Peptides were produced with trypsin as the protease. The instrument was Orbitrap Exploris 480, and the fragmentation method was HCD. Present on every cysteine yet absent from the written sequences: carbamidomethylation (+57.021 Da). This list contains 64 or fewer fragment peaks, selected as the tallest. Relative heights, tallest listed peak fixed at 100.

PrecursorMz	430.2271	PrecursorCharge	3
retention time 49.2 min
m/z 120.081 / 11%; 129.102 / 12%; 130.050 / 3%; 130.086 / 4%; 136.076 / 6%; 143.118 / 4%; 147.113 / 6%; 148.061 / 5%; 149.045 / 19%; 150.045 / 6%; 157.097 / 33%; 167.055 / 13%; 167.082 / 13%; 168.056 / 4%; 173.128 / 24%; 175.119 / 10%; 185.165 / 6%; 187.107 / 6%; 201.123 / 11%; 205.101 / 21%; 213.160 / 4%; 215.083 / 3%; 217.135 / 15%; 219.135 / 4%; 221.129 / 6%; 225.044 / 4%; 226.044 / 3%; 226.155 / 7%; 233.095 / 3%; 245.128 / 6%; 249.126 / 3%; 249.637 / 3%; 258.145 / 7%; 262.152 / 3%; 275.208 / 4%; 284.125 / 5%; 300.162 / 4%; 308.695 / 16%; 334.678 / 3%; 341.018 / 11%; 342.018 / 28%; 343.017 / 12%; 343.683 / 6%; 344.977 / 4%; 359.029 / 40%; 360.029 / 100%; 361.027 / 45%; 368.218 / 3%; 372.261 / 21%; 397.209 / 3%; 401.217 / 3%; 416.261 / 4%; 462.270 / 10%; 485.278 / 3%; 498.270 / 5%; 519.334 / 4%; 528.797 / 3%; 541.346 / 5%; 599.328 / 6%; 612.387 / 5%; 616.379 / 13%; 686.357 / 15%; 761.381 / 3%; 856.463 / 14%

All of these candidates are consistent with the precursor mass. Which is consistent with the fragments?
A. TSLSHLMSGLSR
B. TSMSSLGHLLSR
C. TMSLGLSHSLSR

The peptide is TMSLGLSHSLSR (C). Count the b and y ions that match: 2 for A, 3 for B and 11 for C.

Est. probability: 0.99
Fragment ions:
m/z 175.12: y1
m/z 205.10: a2
m/z 215.08: b2-H2O
m/z 233.10: b2
m/z 245.13: y2-NH3
m/z 262.15: y2
m/z 300.16: y5^2
m/z 334.68: y6-H2O^2
m/z 343.68: y6^2
m/z 462.27: y4
m/z 485.28: y9^2
m/z 528.80: y10^2
m/z 599.33: y5
m/z 686.36: y6
m/z 856.46: y8